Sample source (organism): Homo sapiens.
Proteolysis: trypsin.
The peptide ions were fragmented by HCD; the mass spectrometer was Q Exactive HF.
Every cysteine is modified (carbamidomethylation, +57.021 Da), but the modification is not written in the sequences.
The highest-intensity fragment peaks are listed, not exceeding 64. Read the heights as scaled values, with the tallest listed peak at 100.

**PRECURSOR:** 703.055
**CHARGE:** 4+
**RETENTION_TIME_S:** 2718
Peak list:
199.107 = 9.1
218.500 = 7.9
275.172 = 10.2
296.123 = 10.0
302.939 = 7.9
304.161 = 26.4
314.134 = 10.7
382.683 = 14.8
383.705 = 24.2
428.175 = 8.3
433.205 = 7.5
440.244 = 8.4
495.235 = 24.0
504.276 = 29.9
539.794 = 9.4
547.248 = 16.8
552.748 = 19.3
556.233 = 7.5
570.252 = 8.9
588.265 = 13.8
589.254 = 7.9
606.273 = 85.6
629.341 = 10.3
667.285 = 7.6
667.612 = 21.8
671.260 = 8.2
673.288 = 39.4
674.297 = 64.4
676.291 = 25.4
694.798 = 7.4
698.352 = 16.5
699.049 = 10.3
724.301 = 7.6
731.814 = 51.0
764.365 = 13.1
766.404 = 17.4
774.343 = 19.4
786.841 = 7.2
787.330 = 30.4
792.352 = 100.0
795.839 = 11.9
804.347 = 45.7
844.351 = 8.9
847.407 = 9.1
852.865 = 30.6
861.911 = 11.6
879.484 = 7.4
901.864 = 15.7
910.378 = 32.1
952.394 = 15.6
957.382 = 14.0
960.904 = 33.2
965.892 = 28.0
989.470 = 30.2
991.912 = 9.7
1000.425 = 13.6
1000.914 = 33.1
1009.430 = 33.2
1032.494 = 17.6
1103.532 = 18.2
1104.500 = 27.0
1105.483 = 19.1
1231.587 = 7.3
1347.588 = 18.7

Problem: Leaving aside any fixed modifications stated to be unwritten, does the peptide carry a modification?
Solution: No, none.

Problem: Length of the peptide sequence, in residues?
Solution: It contains 24 residues.

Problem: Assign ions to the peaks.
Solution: b2-NH3 (199.107); a3 (275.172); PTD-H2O internal (296.123); y2 (304.161); PTD internal (314.134); y3 (433.205); y8^2 (495.235); y4 (547.248); y9^2 (552.748); PTDNQ internal (556.233); b6-H2O (588.265); b6-NH3 (589.254); b6 (606.273); PTDNQD internal (671.260); y17^3 (673.288); b12^2 (674.297); y5 (676.291); b13^2 (731.814); b7-H2O (774.343); y13-H2O^2 (786.841); y6-NH3 (787.330); b7 (792.352); y13^2 (795.839); y6 (804.347); b15-H2O^2 (844.351); y14^2 (852.865); b16-H2O^2 (901.864); y15^2 (910.378); y16-NH3^2 (952.394); y16^2 (960.904); y8 (989.470); y17-H2O^2 (1000.425); y17-NH3^2 (1000.914); y17^2 (1009.430); y9 (1104.500); b10 (1105.483); b12 (1347.588)

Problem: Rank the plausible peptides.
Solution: KSSTSDWPTDNQDGWDGKQENEER [near certain, 99%]